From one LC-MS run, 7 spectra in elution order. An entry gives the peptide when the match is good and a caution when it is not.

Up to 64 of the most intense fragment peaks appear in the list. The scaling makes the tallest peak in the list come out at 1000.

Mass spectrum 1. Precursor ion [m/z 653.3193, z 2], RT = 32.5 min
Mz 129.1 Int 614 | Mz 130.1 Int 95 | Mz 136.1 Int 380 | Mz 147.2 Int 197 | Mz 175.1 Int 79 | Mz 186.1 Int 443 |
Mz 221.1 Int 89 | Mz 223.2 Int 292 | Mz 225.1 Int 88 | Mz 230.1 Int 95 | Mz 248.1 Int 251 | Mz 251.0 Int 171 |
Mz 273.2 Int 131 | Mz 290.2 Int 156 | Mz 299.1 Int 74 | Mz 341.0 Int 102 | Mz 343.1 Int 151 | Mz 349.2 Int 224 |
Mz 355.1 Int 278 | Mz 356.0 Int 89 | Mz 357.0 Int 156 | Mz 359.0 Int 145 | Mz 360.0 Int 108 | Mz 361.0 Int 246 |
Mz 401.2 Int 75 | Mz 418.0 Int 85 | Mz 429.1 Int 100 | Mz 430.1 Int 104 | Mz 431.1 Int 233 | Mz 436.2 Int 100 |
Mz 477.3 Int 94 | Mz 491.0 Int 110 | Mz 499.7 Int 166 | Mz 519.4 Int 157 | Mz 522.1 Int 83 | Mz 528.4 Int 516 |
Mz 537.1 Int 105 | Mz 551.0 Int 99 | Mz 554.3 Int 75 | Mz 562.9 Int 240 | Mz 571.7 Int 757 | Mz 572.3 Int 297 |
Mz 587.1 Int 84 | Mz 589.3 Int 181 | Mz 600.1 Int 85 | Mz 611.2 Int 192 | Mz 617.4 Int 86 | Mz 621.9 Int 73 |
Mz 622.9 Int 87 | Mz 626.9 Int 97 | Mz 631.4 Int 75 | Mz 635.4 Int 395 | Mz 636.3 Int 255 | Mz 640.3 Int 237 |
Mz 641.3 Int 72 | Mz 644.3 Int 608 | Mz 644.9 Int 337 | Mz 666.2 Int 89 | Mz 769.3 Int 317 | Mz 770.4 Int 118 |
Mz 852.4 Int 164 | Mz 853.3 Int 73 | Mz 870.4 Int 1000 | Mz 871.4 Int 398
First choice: YSGKTEYQTTK (99%)
Calculated monoisotopic mass: 1304.6248 Da
Annotated peaks: [(129.1, "y1-H2O"), (147.2, "y1"), (230.1, "y2-H2O"), (248.1, "y2"), (251.0, "b2"), (349.2, "y3"), (436.2, "b4"), (477.3, "y4"), (499.7, "y8²⁺"), (528.4, "y9²⁺"), (571.7, "y10²⁺"), (640.3, "y5"), (641.3, "y5+i"), (644.3, "prec-H2O²⁺"), (666.2, "b6"), (769.3, "y6"), (770.4, "y6+i"), (852.4, "y7-H2O"), (870.4, "y7"), (871.4, "y7+i")]

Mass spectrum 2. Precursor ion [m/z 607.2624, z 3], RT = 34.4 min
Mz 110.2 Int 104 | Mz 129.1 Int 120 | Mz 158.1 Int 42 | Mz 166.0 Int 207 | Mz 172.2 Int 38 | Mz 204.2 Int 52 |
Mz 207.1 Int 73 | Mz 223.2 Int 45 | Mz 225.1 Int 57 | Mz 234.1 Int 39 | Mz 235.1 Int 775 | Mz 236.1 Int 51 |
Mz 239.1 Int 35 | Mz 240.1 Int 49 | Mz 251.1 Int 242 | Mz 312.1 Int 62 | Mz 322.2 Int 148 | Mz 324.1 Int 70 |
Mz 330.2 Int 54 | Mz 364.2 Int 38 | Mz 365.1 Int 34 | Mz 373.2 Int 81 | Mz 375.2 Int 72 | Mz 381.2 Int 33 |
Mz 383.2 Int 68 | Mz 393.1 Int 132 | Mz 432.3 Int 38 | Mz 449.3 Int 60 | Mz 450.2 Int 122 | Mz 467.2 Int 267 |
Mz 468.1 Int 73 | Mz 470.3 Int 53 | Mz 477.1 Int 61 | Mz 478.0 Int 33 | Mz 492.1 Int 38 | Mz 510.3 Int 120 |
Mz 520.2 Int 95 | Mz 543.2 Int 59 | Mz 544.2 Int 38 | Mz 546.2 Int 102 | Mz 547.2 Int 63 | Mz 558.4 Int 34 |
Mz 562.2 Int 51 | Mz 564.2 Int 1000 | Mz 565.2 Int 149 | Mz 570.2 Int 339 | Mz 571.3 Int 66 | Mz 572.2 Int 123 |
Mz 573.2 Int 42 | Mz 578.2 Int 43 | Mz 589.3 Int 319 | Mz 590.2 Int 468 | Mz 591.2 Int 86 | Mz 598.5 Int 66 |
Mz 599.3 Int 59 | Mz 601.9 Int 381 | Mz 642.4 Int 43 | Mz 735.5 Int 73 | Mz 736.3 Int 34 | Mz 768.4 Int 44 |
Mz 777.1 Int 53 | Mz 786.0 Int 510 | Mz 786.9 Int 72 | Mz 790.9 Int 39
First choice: unassigned

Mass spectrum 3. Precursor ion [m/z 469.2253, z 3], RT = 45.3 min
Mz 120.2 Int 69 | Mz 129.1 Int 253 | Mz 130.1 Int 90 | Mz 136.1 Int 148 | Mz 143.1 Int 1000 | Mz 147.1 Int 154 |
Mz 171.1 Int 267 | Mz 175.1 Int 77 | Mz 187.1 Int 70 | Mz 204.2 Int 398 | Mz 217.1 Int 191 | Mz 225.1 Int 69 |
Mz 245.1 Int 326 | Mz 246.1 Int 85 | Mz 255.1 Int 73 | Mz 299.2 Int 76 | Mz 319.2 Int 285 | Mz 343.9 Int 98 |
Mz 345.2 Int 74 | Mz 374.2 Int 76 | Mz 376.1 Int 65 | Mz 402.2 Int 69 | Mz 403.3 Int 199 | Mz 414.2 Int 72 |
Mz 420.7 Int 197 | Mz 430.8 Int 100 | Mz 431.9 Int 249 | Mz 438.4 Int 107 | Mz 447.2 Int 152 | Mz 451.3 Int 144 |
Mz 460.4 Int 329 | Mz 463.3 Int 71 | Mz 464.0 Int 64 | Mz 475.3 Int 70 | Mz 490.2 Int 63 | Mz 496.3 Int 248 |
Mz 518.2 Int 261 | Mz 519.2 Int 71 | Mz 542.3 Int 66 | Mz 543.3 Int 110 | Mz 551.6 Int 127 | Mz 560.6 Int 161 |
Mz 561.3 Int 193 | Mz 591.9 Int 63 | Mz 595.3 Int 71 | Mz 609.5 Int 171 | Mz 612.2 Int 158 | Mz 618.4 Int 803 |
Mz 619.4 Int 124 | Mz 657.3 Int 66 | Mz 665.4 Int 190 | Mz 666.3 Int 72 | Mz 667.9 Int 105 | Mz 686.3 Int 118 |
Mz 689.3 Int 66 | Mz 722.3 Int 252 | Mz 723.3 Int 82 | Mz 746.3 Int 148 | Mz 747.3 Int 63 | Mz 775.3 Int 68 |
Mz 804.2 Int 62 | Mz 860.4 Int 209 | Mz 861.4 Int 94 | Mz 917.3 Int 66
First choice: ISSLSGGGGGGSGGGGGGK (90%)
Calculated monoisotopic mass: 1404.6593 Da
Annotated peaks: [(129.1, "y1-H2O"), (147.1, "y1"), (187.1, "y2-NH3"), (204.2, "y2"), (245.1, "y7²⁺"), (374.2, "y11²⁺"), (414.2, "y6-H2O"), (463.3, "prec-H2O³⁺"), (804.2, "y12"), (917.3, "b12")]

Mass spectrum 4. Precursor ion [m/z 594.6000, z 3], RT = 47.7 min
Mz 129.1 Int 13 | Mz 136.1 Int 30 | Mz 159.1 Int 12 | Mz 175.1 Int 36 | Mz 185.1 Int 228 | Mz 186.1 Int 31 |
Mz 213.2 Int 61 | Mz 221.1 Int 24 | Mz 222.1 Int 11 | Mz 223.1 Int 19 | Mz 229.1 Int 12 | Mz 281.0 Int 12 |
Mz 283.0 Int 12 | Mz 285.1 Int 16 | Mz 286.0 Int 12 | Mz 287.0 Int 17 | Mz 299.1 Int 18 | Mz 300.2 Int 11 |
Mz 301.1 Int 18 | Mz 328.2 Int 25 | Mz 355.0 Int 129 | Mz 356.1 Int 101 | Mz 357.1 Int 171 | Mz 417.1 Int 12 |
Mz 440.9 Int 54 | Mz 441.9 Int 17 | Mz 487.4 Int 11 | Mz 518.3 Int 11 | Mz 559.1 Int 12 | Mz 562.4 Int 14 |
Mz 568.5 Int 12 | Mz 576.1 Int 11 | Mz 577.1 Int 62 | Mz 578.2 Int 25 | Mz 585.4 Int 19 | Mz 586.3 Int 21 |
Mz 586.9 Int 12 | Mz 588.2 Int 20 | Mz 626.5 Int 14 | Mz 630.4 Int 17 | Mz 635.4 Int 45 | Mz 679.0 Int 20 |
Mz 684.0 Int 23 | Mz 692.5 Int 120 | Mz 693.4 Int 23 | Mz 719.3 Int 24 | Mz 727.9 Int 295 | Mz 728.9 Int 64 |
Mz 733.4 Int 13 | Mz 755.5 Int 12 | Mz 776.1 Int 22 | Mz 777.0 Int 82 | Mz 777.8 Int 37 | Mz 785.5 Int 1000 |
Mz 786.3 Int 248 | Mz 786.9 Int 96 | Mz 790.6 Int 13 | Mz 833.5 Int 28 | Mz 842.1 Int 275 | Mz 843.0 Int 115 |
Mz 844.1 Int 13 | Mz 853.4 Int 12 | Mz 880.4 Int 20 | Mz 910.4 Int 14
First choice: VLDANNC[+57.0215]DYEQRER (99%)
Calculated monoisotopic mass: 1780.7799 Da
Annotated peaks: [(136.1, "Y immonium"), (175.1, "y1"), (185.1, "a2"), (213.2, "b2"), (328.2, "b3"), (440.9, "y6²⁺"), (588.2, "y4"), (635.4, "y9²⁺"), (692.5, "y10²⁺"), (727.9, "y11²⁺"), (785.5, "y12²⁺"), (842.1, "y13²⁺"), (880.4, "y6")]

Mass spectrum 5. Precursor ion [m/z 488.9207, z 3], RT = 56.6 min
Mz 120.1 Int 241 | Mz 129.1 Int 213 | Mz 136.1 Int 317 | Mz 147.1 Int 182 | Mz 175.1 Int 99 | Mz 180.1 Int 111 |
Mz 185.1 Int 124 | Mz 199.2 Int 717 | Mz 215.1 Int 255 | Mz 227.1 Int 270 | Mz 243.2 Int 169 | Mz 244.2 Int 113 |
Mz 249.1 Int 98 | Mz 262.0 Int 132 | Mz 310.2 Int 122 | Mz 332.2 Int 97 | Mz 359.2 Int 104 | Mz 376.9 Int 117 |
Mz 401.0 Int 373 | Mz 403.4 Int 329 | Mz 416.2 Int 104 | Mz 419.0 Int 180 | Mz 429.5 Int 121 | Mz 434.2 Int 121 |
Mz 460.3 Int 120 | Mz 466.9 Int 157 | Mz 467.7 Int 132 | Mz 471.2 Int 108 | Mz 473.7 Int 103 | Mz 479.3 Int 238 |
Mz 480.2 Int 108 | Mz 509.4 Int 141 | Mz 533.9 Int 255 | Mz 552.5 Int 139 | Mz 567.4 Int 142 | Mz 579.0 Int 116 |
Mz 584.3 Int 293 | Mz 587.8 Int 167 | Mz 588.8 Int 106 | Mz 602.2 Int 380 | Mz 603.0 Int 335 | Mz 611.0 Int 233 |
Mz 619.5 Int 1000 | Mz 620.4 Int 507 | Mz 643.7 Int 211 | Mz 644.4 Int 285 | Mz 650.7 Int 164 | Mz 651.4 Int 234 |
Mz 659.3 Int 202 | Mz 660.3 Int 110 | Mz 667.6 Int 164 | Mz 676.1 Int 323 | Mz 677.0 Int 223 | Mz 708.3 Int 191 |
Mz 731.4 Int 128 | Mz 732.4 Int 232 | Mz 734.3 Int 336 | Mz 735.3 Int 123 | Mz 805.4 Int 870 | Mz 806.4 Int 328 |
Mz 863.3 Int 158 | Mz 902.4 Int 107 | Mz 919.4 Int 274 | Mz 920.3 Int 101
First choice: ILATM[+15.9949]NPGGDFGKK (99%)
Calculated monoisotopic mass: 1463.7443 Da
Annotated peaks: [(120.1, "F immonium"), (147.1, "y1"), (199.2, "a2"), (227.1, "b2"), (332.2, "y3"), (403.4, "y8²⁺"), (460.3, "y9²⁺"), (479.3, "y4"), (533.9, "y10²⁺"), (567.4, "b11²⁺"), (584.3, "y11²⁺"), (651.4, "y6"), (676.1, "y13²⁺"), (708.3, "y7"), (805.4, "y8"), (806.4, "y8+i"), (902.4, "y9-NH3"), (919.4, "y9"), (920.3, "y9+i")]

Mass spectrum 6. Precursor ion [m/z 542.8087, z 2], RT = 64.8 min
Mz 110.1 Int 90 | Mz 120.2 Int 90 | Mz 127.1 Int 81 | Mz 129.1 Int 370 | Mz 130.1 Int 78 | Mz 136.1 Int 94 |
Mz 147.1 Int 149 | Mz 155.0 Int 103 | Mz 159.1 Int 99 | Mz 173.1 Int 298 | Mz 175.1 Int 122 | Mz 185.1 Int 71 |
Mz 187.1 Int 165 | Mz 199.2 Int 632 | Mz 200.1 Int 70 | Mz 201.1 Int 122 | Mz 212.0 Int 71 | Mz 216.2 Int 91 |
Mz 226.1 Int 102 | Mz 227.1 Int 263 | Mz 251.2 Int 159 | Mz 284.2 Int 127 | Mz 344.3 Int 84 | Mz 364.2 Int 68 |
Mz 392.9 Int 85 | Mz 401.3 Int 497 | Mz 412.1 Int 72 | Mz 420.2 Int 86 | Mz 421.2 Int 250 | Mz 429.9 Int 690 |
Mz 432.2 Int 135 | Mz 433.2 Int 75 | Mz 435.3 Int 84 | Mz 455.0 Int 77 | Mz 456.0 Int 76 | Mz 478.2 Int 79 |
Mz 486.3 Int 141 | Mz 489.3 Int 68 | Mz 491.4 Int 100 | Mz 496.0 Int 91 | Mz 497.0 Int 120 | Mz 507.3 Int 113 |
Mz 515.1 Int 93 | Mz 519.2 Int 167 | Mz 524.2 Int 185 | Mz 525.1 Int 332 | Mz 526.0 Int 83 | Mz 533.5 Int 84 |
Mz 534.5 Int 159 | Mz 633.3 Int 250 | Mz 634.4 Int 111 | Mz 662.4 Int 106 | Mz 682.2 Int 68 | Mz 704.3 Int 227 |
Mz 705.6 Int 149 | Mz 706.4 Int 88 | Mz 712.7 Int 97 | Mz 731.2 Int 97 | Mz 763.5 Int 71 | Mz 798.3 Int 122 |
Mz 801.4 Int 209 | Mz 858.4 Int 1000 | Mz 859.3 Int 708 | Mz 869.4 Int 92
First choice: LLGPANSGLSR (99%)
Calculated monoisotopic mass: 1083.6037 Da
Annotated peaks: [(175.1, "y1"), (199.2, "a2"), (227.1, "b2"), (284.2, "b3"), (364.2, "b4-NH3"), (401.3, "y8²⁺"), (429.9, "y9²⁺"), (432.2, "y4"), (486.3, "y10²⁺"), (519.2, "y5"), (633.3, "y6"), (634.4, "y6+i"), (704.3, "y7"), (801.4, "y8"), (858.4, "y9"), (859.3, "y9+i")]

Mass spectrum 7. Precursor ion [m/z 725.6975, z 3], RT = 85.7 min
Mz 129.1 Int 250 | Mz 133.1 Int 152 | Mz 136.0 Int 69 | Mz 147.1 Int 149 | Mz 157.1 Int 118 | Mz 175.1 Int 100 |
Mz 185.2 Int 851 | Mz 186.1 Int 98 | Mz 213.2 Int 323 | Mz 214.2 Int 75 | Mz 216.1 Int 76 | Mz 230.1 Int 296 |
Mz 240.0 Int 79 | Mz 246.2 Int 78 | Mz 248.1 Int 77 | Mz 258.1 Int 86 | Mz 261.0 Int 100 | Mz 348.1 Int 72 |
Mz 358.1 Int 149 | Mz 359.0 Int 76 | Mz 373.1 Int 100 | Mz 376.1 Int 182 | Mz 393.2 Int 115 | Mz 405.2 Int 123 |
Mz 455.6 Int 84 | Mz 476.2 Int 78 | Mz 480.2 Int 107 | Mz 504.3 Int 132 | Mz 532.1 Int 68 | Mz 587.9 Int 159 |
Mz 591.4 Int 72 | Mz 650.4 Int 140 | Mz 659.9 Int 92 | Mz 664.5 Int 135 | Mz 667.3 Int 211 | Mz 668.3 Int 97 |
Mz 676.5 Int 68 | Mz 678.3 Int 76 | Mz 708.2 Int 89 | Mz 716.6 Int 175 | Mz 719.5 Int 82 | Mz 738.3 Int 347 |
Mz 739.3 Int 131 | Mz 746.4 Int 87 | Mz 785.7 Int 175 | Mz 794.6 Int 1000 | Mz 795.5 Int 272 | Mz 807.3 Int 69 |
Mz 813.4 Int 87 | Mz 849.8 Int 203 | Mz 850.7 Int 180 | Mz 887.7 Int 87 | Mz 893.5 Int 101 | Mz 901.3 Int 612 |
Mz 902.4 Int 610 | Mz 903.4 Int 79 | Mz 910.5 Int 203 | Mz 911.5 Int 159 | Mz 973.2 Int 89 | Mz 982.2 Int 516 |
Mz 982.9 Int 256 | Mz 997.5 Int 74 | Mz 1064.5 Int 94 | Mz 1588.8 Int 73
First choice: IVC[+57.0215]SQPYSKDSPYGLSFVK (99%)
Calculated monoisotopic mass: 2174.0718 Da
Annotated peaks: [(129.1, "y1-H2O"), (136.0, "Y immonium"), (147.1, "y1"), (185.2, "a2"), (213.2, "b2"), (246.2, "y2"), (373.1, "b3"), (393.2, "y3"), (480.2, "y4"), (532.1, "b9²⁺"), (650.4, "y6"), (664.5, "y12²⁺"), (667.3, "b6-H2O"), (668.3, "b6-H2O+i"), (746.4, "y13²⁺"), (794.6, "y14²⁺"), (813.4, "y7"), (910.5, "y8"), (973.2, "y17-H2O²⁺"), (982.2, "y17²⁺"), (997.5, "y9")]

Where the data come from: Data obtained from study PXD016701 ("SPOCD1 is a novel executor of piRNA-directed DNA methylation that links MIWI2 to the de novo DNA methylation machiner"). Sample organism: Mus musculus. The sample: material: foetal testis; time: embryonic day 16.5; genotype: Spocd1 HA-tagged (Spocd1HA/+); treatment: benzonase; extract: anti-HA immunoprecipitation. Protease: trypsin. Measured on Orbitrap Fusion Lumos (HCD). Fragment tolerance: 0.5 m/z.